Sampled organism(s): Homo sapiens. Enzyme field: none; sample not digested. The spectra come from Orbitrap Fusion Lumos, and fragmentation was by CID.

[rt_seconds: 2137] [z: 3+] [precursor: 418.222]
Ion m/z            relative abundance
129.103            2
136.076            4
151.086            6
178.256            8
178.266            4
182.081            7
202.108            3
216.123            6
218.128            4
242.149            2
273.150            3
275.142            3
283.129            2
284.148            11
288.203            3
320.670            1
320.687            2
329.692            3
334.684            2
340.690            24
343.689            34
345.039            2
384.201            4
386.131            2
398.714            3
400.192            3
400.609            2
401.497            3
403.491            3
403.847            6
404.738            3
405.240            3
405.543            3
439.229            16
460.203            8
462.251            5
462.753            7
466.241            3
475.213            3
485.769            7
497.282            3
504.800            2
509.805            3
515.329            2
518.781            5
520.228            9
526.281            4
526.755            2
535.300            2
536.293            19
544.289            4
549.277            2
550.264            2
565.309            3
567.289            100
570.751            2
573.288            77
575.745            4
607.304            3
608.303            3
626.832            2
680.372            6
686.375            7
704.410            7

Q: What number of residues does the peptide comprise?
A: It has 10 residues.

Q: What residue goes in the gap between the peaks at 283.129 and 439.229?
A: Taking the difference yields 156.100, in agreement with arginine (R), residue mass 156.101.

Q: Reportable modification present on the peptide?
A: The answer is no.

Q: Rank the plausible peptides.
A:
1. KESDILQRTY (0.99)

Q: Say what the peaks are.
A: y1 (182.08) | y2 (283.13) | y3 (439.23) | y4 (567.29) | y4^2 (284.15) | y5 (680.37) | y5^2 (340.69) | b4 (460.20) | b5 (573.29) | b6 (686.38) | b6^2 (343.69) | b8^2 (485.77) | b9^2 (536.29) | y4-H2O (549.28) | y4-NH3 (550.26) | y4-H2O^2 (275.14) | b6-H2O^2 (334.68) | b7-H2O^2 (398.71) | parent^2 (626.83) | internal-LQ (242.15) | Y immonium (136.08)

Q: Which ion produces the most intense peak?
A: The annotation at m/z 567.289 is y4, which stands for the last 4 residues (QRTY), charge 1+.

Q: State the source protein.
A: Peripheral plasma membrane protein CASK (CASK, O14936), residues 877 to 886.

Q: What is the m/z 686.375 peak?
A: The identity of the m/z 686.375 peak is b6: the first 6 residues (KESDIL), charge 1+.